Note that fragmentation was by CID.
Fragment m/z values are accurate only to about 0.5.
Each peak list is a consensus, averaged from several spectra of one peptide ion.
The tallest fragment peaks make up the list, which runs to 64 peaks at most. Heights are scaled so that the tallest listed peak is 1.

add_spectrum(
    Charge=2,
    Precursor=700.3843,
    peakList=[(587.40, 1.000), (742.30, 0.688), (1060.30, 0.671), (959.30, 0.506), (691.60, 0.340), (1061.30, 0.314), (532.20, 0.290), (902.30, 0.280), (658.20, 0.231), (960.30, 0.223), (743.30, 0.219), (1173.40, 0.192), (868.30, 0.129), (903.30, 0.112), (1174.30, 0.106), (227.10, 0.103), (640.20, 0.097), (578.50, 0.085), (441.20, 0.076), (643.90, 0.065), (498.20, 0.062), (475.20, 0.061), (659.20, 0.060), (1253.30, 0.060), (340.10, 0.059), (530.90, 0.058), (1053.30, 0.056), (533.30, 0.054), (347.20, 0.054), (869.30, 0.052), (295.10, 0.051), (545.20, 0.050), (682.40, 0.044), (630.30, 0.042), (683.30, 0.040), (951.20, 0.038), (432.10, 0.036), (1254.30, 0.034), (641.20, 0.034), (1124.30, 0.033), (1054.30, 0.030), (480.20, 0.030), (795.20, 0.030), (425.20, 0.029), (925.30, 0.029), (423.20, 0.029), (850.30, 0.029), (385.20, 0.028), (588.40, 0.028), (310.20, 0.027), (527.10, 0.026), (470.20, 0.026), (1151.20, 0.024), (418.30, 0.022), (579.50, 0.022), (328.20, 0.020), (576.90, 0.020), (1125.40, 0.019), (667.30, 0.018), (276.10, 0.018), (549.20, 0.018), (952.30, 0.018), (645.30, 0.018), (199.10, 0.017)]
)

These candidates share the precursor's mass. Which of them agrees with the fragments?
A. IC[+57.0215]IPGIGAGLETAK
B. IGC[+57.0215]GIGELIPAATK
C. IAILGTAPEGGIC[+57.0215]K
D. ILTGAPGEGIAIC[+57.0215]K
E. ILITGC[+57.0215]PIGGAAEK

E = ILITGC[+57.0215]PIGGAAEK. In terms of matched b and y ions, the counts are 3 for A, 2 for B, 3 for C, 7 for D and 25 for E.

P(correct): 0.99
Annotated peaks: a2 199.10 | b2 227.10 | y2 276.10 | b3 340.10 | y3 347.20 | b4-H2O 423.20 | b4 441.20 | a5 470.20 | y5 475.20 | b5-H2O 480.20 | b5 498.20 | y6 532.20 | y6 iso1 533.30 | y12 2+ 587.40 | a6 630.30 | b6-H2O 640.20 | y13 2+ 643.90 | b6 658.20 | b6 iso1 659.20 | prec-H2O 2+ 691.60 | y8 742.30 | y8 iso1 743.30 | b8-H2O 850.30 | b8 868.30 | b8 iso1 869.30 | y9 902.30 | y9 iso1 903.30 | b9 925.30 | y10 959.30 | y10 iso1 960.30 | b11 1053.30 | b11 iso1 1054.30 | y11 1060.30 | y11 iso1 1061.30 | y12 1173.40 | y12 iso1 1174.30